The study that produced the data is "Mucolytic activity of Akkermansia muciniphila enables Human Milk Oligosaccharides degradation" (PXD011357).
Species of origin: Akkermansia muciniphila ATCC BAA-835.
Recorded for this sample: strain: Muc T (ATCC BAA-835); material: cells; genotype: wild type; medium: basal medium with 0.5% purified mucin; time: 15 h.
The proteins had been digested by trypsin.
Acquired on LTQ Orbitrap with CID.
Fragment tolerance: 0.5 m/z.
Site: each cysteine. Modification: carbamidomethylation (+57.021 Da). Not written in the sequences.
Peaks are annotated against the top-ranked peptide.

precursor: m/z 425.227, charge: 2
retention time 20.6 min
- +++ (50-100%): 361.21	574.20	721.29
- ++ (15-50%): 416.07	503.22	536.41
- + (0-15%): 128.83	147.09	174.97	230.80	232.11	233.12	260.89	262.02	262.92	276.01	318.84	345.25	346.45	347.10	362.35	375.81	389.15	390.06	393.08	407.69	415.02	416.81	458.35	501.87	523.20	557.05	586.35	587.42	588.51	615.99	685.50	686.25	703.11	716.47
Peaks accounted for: y1 (147.09) | y3 (389.15) | y4 (503.22) | y5 (574.20) | y6 (721.29) | y6²⁺ (361.21) | b4 (347.10) | b7 (703.11) | b7-NH3 (686.25) | y2 or b3 (276.01) | parent-H2O²⁺ (416.07)
Match: GAFANLEK
Assignment confidence: 0.99
Modified residues: none | Molecular formula: C38H60N10O12 | Monoisotopic mass: 848.4392 Da | Protein: Beta-galactosidase (Amuc_1686, B2UM60) | Protein positions: 246-253 | Taxon: Akkermansia muciniphila